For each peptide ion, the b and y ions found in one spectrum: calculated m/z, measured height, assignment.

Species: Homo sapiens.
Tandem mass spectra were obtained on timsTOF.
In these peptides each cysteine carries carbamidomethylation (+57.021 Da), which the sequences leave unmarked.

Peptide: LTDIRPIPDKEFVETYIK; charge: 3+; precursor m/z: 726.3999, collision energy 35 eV
524.308	536	y4
599.351	216	b5
639.856	591	b11 2+
653.350	336	y5
684.856	999	y11 2+
696.404	72	b6
713.390	631	b12 2+
752.419	216	y6
762.925	703	b13 2+
809.488	352	b7
899.487	751	y7
959.501	168	b16 2+
982.030	360	y16 2+
1021.568	376	b9
1028.530	440	y8
1032.554	440	y17 2+
1156.625	328	y9

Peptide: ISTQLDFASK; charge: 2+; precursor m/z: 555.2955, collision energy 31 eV
201.123	224	b2
234.145	204	y2
305.182	306	y3
430.230	224	b4
452.250	145	y4
543.314	181	b5
567.277	469	y5
658.341	145	b6
680.361	999	y6
808.420	752	y7
909.468	487	y8
963.478	354	b9
996.500	798	y9

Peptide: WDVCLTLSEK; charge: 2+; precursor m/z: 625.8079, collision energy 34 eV
276.155	500	y2
363.187	683	y3
476.271	775	y4
577.319	999	y5
690.403	214	y6
850.434	408	y7
949.502	469	y8
1064.529	785	y9